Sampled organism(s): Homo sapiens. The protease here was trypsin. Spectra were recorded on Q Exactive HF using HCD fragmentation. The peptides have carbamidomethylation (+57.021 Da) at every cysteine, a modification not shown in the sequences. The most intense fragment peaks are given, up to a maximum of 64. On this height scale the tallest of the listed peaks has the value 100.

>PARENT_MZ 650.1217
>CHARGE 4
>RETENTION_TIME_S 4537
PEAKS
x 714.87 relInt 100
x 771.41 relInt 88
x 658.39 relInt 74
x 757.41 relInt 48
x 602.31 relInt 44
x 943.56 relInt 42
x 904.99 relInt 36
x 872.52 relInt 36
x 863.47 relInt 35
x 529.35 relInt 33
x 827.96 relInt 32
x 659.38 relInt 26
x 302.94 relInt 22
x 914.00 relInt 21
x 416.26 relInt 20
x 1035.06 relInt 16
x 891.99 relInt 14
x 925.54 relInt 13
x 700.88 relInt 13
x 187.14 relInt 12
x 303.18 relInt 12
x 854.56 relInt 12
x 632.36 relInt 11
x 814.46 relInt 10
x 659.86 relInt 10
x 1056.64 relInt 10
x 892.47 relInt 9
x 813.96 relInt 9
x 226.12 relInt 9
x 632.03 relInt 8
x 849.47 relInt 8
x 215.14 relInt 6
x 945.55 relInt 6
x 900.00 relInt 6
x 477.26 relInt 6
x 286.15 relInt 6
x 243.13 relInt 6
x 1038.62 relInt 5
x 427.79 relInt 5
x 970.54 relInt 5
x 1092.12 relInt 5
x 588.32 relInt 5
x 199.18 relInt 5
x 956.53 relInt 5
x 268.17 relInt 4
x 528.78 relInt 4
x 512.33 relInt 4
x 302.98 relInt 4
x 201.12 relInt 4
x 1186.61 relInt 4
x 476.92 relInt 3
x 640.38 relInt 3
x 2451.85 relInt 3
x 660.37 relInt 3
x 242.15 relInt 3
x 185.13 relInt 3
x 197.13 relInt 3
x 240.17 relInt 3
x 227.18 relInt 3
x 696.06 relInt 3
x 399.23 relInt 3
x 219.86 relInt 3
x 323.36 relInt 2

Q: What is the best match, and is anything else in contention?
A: FQREERPLFPQILATIELLQR
Assignment confidence: almost certain
Other possibilities: none

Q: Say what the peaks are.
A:
- internal LA, 185.13
- internal TI-CO, 187.14
- internal TI-H2O, 197.13
- internal IL-CO, 199.18
- internal TI, 215.14
- internal PQ, 226.12
- internal IL, 227.18
- internal QI, 242.15
- internal IE, 243.13
- y2-NH3, 286.15
- y2, 303.18
- y3-NH3, 399.23
- y3, 416.26
- b11+++, 476.92
- b8++, 528.78
- y4, 529.35
- b9++, 602.31
- y5-H2O, 640.38
- y5, 658.39
- b11++, 714.87
- b12++, 771.41
- b13++, 827.96
- b14++, 863.47
- y7, 872.52
- b15-H2O++, 904.99
- b15++, 914.00
- y8-H2O, 925.54
- y8, 943.56
- b16++, 970.54
- b17++, 1035.06
- y9, 1056.64
- b9-NH3, 1186.61

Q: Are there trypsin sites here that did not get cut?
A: The sequence shows 1: after R3.

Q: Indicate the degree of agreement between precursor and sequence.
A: Expected m/z 650.1195; deviation +3.4 ppm.

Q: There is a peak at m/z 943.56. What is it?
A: The ion at m/z 943.56 is y8, corresponding to the last 8 residues (ATIELLQR), charge 1+.

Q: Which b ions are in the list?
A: b8, b9, b11, b12, b13, b14, b15, b16 and b17.